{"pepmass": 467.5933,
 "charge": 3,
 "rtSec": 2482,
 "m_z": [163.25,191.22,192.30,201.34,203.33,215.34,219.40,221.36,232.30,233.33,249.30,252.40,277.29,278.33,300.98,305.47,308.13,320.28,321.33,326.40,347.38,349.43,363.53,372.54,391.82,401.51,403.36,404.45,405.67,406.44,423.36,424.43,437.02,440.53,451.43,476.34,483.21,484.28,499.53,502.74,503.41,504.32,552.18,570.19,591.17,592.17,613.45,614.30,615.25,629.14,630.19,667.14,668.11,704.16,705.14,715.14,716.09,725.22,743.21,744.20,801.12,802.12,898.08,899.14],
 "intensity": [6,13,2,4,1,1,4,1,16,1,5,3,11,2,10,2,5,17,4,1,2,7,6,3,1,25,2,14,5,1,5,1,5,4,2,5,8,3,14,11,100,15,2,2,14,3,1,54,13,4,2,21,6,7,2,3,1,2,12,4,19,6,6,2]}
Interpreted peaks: 503.41 [b2], 614.30 [b9^2], 401.51 [y7^2], 801.12 [y7], 232.30 [y2], 504.32 [b2 M+1], 591.17 [y5], 404.45 [b1], 499.53 [y9^2], 704.16 [y6], 802.12 [y7 M+1], 476.34 [y4], 592.17 [y5 M+1], 705.14 [y6 M+1]
Assignment: (itraq8)-VVPPLDEDGR 99%
Modified residues: an iTRAQ 8-plex tag on the N-terminus
Formula: C54[13C]7H101N16[15N]O20
Calculated monoisotopic mass: 1399.7614 Da
Matched intensity: 55%
Cleavages seen: 8 of 9
Observed mass: 1399.758 Da
Residues whose order the peaks leave open: E7-D8

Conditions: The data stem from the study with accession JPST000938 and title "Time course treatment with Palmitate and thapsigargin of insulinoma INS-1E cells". Species sampled: Rattus rattus. Recorded for this sample: material: INS-1E insulinoma cells; strain: INS-1E. Proteolytic enzyme: trypsin. Setup: LTQ Orbitrap Velos, CID. Fragment m/z values are accurate only to about 0.5.